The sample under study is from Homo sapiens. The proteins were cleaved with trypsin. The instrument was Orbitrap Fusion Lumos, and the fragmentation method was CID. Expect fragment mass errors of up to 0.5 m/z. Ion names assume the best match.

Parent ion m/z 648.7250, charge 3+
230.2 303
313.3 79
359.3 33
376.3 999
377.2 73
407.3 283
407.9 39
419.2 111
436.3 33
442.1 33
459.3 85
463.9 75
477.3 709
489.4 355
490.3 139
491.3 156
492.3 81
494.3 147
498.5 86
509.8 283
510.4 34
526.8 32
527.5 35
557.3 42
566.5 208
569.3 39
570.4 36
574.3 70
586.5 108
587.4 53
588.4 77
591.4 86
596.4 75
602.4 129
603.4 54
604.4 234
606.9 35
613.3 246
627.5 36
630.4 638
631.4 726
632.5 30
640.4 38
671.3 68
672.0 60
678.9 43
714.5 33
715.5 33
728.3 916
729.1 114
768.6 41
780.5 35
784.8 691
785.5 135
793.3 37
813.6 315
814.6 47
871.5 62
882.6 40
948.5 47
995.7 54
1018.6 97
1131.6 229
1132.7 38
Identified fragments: 376.3 is y1 | 377.2 is y1 13C | 407.3 is y5²⁺ | 436.3 is b7²⁺ | 463.9 is y6²⁺ | 489.4 is y2 | 490.3 is y2 13C | 509.8 is b8²⁺ | 557.3 is b9-H2O²⁺ | 566.5 is b9²⁺ | 574.3 is a4 | 588.4 is y3 | 602.4 is b4 | 603.4 is b4 13C | 672.0 is y10²⁺ | 678.9 is b11²⁺ | 728.3 is b12²⁺ | 784.8 is b13²⁺ | 813.6 is y5 | 814.6 is y5 13C | 871.5 is b7 | 1018.6 is b8 | 1131.6 is b9 | 1132.7 is b9 13C
Peptide: (+229.16)-LSDGIGVM(+15.99)LPQVLK(+229.16)
Confidence: very high, 99%
Mods: a TMT 6/10/11-plex tag on the N-terminus, oxidation on M8 and a TMT 6/10/11-plex tag on K14 | Molecular formula: C82[13C]8H156N18[15N]2O24S | Backbone bonds with an ion: 7 of 13 | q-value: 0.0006 | Protein match: DNA mismatch repair protein Msh6 (MSH6, P52701) | Residues: 647-660 | Taxon: Homo sapiens | Precursor neutral mass: 1943.153 Da | Order not fixed by the main ion series: L1-G4, I5-V7, P10-Q11